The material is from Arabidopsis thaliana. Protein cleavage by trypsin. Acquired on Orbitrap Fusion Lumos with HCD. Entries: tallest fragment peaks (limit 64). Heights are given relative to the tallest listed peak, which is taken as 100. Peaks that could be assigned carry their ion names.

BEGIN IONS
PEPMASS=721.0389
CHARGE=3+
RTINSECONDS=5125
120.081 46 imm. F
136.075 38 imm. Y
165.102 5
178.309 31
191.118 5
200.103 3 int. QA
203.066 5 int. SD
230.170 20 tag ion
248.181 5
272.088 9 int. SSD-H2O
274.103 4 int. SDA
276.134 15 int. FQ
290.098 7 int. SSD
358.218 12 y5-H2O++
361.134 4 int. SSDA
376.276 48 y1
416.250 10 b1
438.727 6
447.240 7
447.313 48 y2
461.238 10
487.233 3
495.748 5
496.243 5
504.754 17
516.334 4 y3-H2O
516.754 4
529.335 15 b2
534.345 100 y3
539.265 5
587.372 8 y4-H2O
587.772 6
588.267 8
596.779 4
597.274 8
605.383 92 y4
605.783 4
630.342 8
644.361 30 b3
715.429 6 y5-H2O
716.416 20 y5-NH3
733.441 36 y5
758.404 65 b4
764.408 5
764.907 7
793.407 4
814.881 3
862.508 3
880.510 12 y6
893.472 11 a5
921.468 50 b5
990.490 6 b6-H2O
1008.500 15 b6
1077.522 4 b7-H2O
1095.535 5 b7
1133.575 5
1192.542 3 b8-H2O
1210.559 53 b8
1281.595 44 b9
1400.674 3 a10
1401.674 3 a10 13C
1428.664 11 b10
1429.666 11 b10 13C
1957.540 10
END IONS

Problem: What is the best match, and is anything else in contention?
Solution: (tmt)-WIDNYSSDAFQASAK(tmt)
Assignment confidence: secure, 99%

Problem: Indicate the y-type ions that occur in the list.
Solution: y1, y2, y3, y4, y5 and y6.

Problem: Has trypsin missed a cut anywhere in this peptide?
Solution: There are none.

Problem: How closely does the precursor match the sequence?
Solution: We calculate m/z 721.0371, so the error is +2.6 ppm.